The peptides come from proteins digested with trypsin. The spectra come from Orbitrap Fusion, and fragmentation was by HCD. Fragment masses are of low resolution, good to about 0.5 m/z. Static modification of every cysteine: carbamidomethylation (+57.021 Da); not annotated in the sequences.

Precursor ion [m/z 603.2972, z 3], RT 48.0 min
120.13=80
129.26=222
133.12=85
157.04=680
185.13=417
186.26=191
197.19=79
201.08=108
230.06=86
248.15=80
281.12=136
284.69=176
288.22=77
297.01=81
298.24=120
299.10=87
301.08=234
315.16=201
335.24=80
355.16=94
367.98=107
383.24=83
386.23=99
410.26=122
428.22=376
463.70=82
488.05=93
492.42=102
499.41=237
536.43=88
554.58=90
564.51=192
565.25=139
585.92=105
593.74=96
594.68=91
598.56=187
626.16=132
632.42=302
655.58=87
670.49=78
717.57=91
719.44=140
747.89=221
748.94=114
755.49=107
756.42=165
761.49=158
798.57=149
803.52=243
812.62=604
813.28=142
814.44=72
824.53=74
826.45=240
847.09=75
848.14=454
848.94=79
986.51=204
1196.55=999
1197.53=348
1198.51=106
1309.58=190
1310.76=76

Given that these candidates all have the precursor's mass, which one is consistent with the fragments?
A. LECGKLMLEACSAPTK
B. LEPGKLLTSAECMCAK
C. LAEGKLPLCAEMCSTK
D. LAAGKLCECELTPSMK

Option: C; peptide: LAEGKLPLCAEMCSTK. The b and y ion matches total 4 for A, 4 for B, 17 for C and 5 for D.

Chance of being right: 99%
Annotation: 335.24 y3 +STK, 626.16 y5 +MC, 755.49 y6 +E, 826.45 y7 +A, 986.51 y8 +C, 1196.55 y10 +PL, 1309.58 y11 +L, 655.58 y11 2+, 719.44 y12 2+ +K, 747.89 y13 2+ +G, 812.62 y14 2+ +E, 848.14 y15 2+ +A, 185.13 b2 +LA, 499.41 b5 +EGK, 129.26 y1-H2O, 803.52 y14-H2O 2+, 157.04 a2, 1197.53 y10 isotope, 1310.76 y11 isotope